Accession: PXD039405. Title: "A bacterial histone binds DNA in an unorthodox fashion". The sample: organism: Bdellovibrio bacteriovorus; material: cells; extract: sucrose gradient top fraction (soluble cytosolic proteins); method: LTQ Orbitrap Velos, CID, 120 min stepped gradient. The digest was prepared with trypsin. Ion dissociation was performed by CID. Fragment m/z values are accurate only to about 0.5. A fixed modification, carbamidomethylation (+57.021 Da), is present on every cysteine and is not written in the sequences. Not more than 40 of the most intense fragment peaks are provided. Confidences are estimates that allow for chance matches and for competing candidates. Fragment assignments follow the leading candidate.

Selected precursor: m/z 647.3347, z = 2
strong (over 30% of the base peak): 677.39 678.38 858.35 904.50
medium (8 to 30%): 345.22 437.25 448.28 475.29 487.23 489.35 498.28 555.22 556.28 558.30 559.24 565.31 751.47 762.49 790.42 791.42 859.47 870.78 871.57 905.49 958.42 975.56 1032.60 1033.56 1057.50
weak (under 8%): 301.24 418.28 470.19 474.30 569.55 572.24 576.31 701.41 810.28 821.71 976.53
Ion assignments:
y4	448.28
y5 +Q	576.31
y6 +T	677.39
y7 +I	790.42
y8 +N	904.50
y9 +A	975.56
y10 +G	1032.60
y5-H2O	558.30
y5-NH3	559.24
b3-H2O	301.24
b5-NH3	487.23
b7-NH3	701.41
y6 13C	678.38
y7 13C	791.42
y8 13C	905.49
y9 13C	976.53
y10 13C	1033.56
Peptide: FNGANITQTTAR (99%)
PTMs: none
Chemical formula: C54H88N18O19
Explained intensity: 54%
Bond coverage: 7 of 11
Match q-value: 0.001
From protein: Type I restriction-modification system, S subunit (hsdS, Q6MH62)
Residues: 306-317
Organism: Bdellovibrio bacteriovorus